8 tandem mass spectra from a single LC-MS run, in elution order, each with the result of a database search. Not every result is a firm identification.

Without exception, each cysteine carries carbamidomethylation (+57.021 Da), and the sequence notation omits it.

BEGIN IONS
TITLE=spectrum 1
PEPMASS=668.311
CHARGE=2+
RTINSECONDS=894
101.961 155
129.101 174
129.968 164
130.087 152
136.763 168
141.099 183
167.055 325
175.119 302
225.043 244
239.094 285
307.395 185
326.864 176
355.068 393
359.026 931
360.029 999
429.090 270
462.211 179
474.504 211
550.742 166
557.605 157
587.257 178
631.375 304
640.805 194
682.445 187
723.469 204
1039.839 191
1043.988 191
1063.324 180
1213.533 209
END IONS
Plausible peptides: unknown

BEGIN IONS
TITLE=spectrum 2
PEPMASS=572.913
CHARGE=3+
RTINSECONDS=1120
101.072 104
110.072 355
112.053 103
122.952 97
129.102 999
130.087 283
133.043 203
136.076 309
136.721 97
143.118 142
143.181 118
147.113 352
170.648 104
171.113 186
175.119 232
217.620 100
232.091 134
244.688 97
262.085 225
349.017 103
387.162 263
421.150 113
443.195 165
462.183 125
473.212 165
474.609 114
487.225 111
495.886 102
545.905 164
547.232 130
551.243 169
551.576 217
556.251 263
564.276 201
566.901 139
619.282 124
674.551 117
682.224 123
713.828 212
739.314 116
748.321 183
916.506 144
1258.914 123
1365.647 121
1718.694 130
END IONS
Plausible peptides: unidentified

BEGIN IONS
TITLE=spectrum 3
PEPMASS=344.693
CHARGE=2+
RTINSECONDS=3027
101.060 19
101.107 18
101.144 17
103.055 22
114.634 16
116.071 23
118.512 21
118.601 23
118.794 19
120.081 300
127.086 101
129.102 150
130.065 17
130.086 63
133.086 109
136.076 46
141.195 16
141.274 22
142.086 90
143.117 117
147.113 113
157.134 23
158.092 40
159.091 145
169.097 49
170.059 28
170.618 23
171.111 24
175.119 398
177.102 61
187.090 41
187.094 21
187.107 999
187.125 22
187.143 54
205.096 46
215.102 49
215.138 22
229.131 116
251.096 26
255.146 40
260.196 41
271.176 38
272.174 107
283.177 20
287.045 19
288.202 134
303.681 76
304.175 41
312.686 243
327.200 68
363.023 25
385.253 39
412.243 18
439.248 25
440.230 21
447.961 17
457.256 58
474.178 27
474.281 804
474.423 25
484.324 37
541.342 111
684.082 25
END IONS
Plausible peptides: no reliable match

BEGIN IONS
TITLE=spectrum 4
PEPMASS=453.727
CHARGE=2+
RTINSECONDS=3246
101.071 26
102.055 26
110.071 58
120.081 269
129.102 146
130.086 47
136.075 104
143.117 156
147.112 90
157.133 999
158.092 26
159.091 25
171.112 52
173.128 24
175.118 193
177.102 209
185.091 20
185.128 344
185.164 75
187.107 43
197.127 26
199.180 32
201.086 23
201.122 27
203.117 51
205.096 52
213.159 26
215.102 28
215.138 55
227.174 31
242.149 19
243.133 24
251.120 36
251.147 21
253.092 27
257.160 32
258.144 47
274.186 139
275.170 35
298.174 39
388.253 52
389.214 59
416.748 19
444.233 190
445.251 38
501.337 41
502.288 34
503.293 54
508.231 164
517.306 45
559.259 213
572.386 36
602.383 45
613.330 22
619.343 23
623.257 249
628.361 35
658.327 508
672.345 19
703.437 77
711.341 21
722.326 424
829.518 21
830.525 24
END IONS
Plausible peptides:
#1 AIVDWM(ox)R, 0.60
Identified fragments: [(157.133, "a2"), (158.092, "y1-NH3"), (159.091, "immonium W"), (175.118, "y1"), (185.128, "b2"), (444.233, "y3-CH4SO"), (508.231, "y3"), (559.259, "y4-CH4SO"), (623.257, "y4"), (658.327, "y5-CH4SO"), (722.326, "y5")]

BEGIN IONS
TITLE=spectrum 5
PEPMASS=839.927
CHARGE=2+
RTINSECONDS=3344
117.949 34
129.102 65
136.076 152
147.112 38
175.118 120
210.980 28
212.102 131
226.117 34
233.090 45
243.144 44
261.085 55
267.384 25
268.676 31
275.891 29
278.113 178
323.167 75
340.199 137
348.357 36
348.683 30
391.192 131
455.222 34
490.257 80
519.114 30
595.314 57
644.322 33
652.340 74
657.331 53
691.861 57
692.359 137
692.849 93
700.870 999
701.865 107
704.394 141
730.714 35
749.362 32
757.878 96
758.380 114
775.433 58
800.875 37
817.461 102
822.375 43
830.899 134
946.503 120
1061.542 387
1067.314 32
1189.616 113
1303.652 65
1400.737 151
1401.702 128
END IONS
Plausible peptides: none found

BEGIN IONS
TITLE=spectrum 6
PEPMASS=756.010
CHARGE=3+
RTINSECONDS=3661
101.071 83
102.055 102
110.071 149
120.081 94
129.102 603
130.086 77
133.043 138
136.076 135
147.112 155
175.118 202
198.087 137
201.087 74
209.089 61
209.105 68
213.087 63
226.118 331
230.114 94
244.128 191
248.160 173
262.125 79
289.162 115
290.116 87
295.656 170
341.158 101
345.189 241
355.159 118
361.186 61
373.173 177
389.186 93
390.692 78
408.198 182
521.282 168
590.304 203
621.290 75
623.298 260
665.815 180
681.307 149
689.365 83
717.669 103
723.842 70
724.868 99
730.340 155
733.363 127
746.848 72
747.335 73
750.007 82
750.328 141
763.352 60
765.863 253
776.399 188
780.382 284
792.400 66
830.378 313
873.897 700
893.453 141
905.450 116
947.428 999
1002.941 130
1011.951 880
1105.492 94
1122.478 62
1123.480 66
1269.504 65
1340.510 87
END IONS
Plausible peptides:
#1 DKEFSEAEGALEQEREENR, 0.99
Molecular formula: C92H144N28O39
Matched intensity: 49%
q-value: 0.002
Identified fragments: [(101.071, "immonium Q"), (102.055, "immonium E"), (120.081, "immonium F"), (175.118, "y1"), (201.087, "internal EA"), (226.118, "b2-H2O"), (244.128, "b2"), (289.162, "y2"), (355.159, "b3-H2O"), (373.173, "b3"), (665.815, "y11^2+"), (717.669, "y18^3+"), (730.340, "y12^2+"), (750.007, "parent-H2O^3+"), (750.328, "parent-NH3^3+"), (765.863, "y13^2+"), (830.378, "y14^2+"), (873.897, "y15^2+"), (947.428, "y16^2+"), (1002.941, "y17-H2O^2+"), (1011.951, "y17^2+")]

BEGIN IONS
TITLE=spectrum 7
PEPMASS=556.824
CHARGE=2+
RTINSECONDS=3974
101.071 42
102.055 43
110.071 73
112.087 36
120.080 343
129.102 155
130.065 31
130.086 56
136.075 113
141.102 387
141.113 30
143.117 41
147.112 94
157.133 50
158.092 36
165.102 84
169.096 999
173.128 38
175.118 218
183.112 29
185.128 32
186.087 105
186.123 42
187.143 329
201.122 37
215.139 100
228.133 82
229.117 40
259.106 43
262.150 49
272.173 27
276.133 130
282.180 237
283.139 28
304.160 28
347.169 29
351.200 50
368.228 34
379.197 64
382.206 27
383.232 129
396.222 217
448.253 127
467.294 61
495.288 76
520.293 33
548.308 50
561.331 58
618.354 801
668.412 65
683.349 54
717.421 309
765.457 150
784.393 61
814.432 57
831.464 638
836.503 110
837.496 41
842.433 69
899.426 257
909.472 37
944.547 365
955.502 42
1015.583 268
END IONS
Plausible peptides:
#1 PAINVGISVSR, 0.90
Molecular formula: C48H85N15O15
Matched intensity: 63%
Identified fragments: [(112.087, "immonium R-NH3"), (141.102, "a2"), (157.133, "internal AI-CO"), (158.092, "y1-NH3"), (169.096, "b2"), (173.128, "internal IS-CO"), (175.118, "y1"), (183.112, "internal IS-H2O"), (185.128, "internal AI"), (201.122, "internal IS"), (228.133, "internal IN"), (262.150, "y2"), (282.180, "b3"), (368.228, "a4"), (379.197, "b4-NH3"), (396.222, "b4"), (448.253, "y4"), (467.294, "a5"), (495.288, "b5"), (548.308, "parent-NH3^2+"), (561.331, "y5"), (618.354, "y6"), (717.421, "y7"), (814.432, "y8-NH3"), (831.464, "y8"), (944.547, "y9"), (1015.583, "y10")]

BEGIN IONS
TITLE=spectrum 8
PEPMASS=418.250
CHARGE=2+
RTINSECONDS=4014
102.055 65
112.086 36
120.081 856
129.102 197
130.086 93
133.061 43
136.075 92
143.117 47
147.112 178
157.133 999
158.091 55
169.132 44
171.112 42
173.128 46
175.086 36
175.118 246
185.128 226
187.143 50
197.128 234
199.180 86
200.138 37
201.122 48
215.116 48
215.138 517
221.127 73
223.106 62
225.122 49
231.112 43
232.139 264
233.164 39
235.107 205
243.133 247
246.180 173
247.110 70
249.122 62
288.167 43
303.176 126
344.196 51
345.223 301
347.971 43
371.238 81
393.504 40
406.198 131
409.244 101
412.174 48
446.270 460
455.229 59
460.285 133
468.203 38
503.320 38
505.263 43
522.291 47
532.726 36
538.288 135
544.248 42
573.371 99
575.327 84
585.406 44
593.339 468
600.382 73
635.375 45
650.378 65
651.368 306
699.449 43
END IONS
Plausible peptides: not identified

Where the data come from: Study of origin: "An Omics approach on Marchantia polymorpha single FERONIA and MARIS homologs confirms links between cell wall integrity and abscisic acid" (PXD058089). The sample derives from Marchantia polymorpha. Digestion: trypsin. Setup: Q Exactive Plus, HCD.